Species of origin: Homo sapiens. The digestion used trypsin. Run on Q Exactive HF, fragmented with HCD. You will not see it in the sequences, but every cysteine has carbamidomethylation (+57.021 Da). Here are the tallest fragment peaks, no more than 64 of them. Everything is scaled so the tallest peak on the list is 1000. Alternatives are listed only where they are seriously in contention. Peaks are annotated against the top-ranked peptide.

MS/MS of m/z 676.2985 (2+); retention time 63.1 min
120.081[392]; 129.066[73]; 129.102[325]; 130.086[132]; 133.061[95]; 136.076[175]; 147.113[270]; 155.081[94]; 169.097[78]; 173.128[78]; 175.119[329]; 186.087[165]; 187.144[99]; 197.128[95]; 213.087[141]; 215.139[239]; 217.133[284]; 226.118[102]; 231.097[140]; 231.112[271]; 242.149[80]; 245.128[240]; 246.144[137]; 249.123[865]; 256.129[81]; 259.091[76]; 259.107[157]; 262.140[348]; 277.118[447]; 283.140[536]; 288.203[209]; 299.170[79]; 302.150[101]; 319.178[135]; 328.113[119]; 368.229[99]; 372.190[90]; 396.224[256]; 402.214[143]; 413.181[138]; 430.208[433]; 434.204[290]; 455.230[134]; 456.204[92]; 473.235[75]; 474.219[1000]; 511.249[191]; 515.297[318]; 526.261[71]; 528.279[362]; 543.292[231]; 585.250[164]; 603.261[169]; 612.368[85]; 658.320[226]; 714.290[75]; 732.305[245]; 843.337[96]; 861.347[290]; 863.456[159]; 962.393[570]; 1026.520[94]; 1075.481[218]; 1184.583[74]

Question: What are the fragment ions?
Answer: y(1) = 147.113 | y(2) = 262.140 | y(4) = 474.219 | y(5) = 603.261 | y(6) = 732.305 | y(7) = 861.347 | y(8) = 962.393 | y(9) = 1075.481 | b(2) = 277.118 | y(1)-H2O = 129.102 | y(1)-NH3 = 130.086 | y(4)-H2O = 456.204 | y(5)-H2O = 585.250 | y(6)-H2O = 714.290 | y(7)-H2O = 843.337 | b(2)-H2O = 259.107 | b(3)-H2O = 372.190 | b(4)-H2O = 473.235 | a(2) = 249.123 | int. LT-CO = 187.144 | int. LT-H2O = 197.128 | int. PD = 213.087 | int. LT = 215.139 | int. TE = 231.097 | int. EE = 259.091 | int. PDD = 328.113 | immonium F = 120.081

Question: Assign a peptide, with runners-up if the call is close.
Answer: EFLTEEEPDDK
ID confidence: 99%

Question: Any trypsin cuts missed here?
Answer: No missed cleavages.